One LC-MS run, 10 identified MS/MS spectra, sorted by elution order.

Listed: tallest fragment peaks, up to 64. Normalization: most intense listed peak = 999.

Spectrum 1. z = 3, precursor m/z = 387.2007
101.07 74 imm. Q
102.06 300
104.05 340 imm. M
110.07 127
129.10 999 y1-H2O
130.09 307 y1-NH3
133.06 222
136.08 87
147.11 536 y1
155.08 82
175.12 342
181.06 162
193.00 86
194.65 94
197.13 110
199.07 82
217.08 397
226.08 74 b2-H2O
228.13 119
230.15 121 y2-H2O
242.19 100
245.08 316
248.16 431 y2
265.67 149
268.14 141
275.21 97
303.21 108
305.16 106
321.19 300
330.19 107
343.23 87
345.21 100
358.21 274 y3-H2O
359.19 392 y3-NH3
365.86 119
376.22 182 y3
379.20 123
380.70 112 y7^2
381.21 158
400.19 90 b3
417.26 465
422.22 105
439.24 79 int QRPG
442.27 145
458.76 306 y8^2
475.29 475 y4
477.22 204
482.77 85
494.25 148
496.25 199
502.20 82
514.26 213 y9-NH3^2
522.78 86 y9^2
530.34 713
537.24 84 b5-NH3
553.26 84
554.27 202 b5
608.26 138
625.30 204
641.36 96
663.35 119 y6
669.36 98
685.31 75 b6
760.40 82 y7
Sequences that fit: {"DQRPGMVQTK": "near certain, 99%"}

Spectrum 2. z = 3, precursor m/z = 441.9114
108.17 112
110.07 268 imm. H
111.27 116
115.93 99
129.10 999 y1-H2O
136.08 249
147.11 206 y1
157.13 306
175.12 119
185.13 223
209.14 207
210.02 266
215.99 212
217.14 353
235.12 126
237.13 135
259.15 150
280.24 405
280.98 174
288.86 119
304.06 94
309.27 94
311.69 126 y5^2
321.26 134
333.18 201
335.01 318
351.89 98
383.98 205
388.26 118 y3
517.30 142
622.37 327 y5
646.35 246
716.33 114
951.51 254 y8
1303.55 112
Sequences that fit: {"KMITNNPHLQK": "very likely, 90%"}

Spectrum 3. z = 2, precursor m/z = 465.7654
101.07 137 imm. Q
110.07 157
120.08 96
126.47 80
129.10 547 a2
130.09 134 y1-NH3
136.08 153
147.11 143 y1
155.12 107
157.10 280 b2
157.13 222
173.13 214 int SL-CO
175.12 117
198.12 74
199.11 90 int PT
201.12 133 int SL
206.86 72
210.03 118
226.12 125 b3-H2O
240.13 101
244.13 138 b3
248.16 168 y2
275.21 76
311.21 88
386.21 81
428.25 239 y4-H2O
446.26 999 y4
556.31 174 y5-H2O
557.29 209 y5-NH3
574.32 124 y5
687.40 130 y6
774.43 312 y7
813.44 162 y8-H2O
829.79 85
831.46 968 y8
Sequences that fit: {"VGSLQPTTK": "near certain, 99%"}

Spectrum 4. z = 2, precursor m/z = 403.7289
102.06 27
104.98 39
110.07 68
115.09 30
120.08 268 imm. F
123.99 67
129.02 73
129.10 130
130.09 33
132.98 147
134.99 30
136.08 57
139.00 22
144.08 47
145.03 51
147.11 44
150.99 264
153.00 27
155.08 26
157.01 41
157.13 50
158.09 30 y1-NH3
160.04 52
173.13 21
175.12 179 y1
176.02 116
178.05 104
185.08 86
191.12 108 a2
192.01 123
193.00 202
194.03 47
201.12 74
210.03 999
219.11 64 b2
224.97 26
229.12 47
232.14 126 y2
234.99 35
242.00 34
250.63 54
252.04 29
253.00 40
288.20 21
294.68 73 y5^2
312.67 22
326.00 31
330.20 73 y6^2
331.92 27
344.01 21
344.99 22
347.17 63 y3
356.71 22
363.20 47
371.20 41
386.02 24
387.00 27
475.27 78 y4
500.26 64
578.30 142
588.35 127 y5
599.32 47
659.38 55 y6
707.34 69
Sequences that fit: {"FALKDGR": "near certain, 99%"}

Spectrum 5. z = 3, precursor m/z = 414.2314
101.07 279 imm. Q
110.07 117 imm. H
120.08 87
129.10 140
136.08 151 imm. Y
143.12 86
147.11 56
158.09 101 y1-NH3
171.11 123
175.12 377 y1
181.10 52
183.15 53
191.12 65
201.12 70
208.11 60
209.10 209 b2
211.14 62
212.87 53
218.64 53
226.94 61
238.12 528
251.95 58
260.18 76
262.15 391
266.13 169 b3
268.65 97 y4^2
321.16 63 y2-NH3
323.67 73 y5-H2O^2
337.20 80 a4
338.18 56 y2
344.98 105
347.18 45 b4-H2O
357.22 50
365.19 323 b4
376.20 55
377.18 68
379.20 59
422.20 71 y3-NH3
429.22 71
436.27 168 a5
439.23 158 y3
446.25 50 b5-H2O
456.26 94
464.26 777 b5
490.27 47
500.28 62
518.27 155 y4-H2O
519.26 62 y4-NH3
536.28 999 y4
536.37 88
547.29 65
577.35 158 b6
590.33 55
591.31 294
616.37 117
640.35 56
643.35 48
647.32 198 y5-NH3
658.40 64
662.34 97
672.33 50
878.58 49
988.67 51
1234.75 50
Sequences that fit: {"AHGVVIQPTYR": "near certain, 99%"}

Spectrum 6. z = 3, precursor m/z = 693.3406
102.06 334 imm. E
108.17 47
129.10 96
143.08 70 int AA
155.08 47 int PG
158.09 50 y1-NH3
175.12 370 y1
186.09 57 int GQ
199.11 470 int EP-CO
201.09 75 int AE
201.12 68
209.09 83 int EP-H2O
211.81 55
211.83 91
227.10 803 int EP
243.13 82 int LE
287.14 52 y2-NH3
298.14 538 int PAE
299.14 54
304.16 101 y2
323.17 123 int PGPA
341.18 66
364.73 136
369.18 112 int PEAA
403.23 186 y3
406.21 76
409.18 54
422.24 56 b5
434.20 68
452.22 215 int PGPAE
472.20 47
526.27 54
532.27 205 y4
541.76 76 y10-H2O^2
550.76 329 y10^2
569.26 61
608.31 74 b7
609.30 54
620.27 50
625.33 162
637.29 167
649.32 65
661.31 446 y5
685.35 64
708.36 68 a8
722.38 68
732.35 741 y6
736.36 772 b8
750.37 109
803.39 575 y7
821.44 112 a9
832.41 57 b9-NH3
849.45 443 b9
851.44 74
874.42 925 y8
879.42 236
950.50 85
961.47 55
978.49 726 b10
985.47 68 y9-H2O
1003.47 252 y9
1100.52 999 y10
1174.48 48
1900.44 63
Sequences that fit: {"VPGPAEGQLEPEAAAEEVER": "near certain, 99%"}

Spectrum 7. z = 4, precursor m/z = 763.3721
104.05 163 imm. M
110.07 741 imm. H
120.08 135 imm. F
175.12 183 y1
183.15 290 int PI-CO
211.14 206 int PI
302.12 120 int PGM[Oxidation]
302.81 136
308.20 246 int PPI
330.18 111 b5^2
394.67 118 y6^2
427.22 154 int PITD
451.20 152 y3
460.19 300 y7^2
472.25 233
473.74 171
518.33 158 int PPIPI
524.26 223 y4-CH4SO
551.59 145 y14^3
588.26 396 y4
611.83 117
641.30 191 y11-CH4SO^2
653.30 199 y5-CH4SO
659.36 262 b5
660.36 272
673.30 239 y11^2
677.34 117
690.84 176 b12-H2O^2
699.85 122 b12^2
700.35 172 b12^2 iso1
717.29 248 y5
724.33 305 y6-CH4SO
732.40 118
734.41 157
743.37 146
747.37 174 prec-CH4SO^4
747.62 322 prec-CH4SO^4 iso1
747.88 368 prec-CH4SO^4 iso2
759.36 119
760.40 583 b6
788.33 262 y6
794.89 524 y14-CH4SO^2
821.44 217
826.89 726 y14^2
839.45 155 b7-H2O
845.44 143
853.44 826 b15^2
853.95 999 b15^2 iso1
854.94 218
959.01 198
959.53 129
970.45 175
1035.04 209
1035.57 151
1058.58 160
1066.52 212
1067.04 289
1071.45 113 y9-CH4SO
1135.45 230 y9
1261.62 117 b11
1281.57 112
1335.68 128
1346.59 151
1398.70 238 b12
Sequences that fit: {"RINFQTPGM[Oxidation]LSHPPIPITDMAEHM[Oxidation]ER": "very likely, 90%"}

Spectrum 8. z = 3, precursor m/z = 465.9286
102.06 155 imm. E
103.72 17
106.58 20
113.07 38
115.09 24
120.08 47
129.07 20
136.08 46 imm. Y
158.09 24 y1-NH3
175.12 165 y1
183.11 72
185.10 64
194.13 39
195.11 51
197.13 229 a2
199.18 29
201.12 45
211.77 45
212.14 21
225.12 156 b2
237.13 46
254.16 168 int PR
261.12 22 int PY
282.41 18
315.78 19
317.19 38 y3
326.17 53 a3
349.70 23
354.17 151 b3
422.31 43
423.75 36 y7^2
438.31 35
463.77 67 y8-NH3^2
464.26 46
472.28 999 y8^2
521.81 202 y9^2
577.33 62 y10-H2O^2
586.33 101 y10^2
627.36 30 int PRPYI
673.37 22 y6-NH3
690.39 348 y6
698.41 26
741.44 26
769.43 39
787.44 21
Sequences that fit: {"[Gln->pyro-Glu]-QLEVPRPYIAAR": "near certain, 99%"}

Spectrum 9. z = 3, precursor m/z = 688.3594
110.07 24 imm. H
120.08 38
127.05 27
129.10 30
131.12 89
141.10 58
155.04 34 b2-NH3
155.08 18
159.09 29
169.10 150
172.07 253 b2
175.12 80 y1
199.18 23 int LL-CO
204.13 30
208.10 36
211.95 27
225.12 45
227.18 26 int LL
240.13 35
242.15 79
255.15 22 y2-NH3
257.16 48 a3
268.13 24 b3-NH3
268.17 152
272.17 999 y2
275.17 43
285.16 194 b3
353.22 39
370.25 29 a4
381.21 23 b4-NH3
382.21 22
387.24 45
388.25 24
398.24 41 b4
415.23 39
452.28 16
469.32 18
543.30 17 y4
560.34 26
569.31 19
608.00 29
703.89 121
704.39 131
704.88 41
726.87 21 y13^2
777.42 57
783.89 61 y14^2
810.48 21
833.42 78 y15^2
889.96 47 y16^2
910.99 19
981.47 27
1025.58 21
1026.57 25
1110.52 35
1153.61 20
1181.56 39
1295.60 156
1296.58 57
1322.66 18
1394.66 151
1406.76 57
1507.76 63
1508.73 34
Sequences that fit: {"GNLLVNAESGLLSHDRDPR": "very likely, 90%"}

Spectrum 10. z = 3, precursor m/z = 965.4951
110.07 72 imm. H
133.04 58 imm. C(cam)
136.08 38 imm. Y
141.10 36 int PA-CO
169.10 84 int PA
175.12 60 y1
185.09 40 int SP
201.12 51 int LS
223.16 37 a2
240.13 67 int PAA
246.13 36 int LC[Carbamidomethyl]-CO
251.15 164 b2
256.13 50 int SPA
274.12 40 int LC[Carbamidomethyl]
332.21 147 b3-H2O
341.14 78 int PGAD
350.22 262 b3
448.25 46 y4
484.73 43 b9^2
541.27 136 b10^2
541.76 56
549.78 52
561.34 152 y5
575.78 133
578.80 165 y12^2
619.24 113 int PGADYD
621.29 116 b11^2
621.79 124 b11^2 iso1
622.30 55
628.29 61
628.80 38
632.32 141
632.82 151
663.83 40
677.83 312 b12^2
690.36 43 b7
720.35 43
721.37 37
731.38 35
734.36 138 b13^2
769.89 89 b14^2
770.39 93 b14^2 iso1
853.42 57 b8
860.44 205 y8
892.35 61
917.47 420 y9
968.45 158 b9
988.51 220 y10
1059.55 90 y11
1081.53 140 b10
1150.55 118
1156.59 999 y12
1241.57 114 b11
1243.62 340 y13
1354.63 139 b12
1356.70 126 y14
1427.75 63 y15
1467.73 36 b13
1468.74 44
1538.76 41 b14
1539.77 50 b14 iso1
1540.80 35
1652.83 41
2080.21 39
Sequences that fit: {"HLVPGADYDLC[Carbamidomethyl]LLALSPAAGPSDLTATR": "near certain, 99%"}

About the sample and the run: Species listed for the study: Mus musculus and Rattus norvegicus. Digestion enzyme: trypsin.